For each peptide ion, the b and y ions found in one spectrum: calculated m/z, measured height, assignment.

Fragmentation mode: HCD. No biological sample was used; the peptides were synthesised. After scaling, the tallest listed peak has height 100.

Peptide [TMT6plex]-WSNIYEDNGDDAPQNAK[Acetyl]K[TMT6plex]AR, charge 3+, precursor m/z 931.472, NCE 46
175.119|31 (y1)
246.156|9 (y2)
416.250|38 (b1)
503.282|32 (b2)
592.359|9 (y8++)
603.414|5 (y3)
617.324|100 (b3)
685.391|5 (y10++)
730.409|31 (b4)
773.519|4 (y4)
844.557|6 (y5)
893.472|9 (b5)
958.600|5 (y6)
1022.514|5 (b6)
1137.541|4 (b7)
1183.711|8 (y8)
1254.748|7 (y9)

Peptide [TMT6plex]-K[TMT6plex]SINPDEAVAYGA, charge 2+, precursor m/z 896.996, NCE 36
147.076|1 (y2)
310.140|4 (y3)
557.337|46 (b6++)
587.428|4 (b1)
621.858|73 (b7++)
657.377|100 (b8++)
674.460|2 (b2)
706.911|30 (b9++)
742.430|13 (b10++)
787.544|3 (b3)
901.587|9 (b4)
1113.667|2 (b6)
1242.709|2 (b7)
1313.747|4 (b8)
1412.815|2 (b9)

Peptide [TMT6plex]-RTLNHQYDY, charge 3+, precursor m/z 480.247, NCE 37
182.081|41 (y1)
297.108|11 (y2)
357.727|50 (b4++)
386.271|3 (b1)
426.256|100 (b5++)
487.319|4 (b2)
490.285|59 (b6++)
600.403|5 (b3)
629.331|14 (b8++)
714.446|48 (b4)
851.505|21 (b5)

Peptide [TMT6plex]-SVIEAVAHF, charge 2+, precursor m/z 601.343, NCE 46
166.086|2 (y1)
303.145|15 (y2)
317.202|19 (b1)
374.182|2 (y3)
416.271|35 (b2)
529.355|34 (b3)
658.397|100 (b4)
729.434|69 (b5)
828.503|12 (b6)
899.540|2 (b7)

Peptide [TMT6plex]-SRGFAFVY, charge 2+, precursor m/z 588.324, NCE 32
182.081|62 (y1)
281.150|33 (y2)
339.200|6 (b4++)
374.719|27 (b5++)
448.253|100 (b6++)
473.303|6 (b2)
497.787|52 (b7++)
677.393|6 (b4)
748.430|24 (b5)
895.499|52 (b6)
994.567|8 (b7)

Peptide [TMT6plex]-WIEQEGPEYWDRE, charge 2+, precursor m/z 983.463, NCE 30
304.162|100 (y2)
416.250|70 (b1)
419.188|5 (y3)
529.334|47 (b2)
605.268|10 (y4)
658.376|49 (b3)
768.331|37 (y5)
786.435|24 (b4)
909.936|26 (b12++)
915.477|59 (b5)
972.499|23 (b6)
994.427|11 (y7)
1051.448|58 (y8)
1180.491|11 (y9)
1198.594|22 (b8)
1308.549|16 (y10)
1361.657|10 (b9)
1437.592|12 (y11)
1550.676|12 (y12)
1662.764|6 (b11)

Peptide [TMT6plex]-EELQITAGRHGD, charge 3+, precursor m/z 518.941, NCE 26
134.045|2 (y1)
191.066|2 (y2)
306.646|6 (y6++)
357.170|25 (y7++)
413.712|9 (y8++)
477.741|3 (y9++)
488.255|22 (b2)
541.248|29 (y5)
601.339|45 (b3)
612.285|46 (y6)
614.348|4 (b9++)
682.878|6 (b10++)
713.333|87 (y7)
729.398|100 (b4)
826.417|33 (y8)
842.482|22 (b5)

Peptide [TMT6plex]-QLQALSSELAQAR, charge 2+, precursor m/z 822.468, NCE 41
175.119|49 (y1)
246.156|10 (y2)
358.229|100 (b1)
374.215|6 (y3)
445.252|11 (y4)
471.313|36 (b2)
558.336|28 (y5)
599.371|48 (b3)
670.409|45 (b4)
687.378|5 (y6)
774.410|7 (y7)
783.493|18 (b5)
861.442|14 (y8)
870.525|9 (b6)
957.557|6 (b7)
974.527|10 (y9)
1045.564|14 (y10)
1086.599|13 (b8)
1173.622|10 (y11)
1199.683|3 (b9)
1270.720|2 (b10)
1286.706|13 (y12)

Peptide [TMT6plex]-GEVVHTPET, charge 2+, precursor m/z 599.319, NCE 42
120.066|2 (y1)
249.108|2 (y2)
287.192|2 (b1)
346.161|14 (y3)
376.219|6 (b5++)
416.234|40 (b2)
426.742|6 (b6++)
447.209|2 (y4)
475.269|2 (b7++)
515.303|79 (b3)
539.790|2 (b8++)
614.371|100 (b4)
751.430|14 (b5)

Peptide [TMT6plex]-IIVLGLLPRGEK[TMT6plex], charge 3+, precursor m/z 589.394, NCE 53
343.254|100 (b1)
376.276|26 (y1)
456.338|79 (b2)
505.318|6 (y2)
549.845|2 (y8++)
555.407|58 (b3)
562.340|27 (y3)
606.387|1 (y9++)
655.922|1 (y10++)
668.491|18 (b4)
725.512|38 (b5)
815.494|5 (y5)
838.596|2 (b6)
928.578|1 (y6)
1098.683|4 (y8)
1211.767|2 (y9)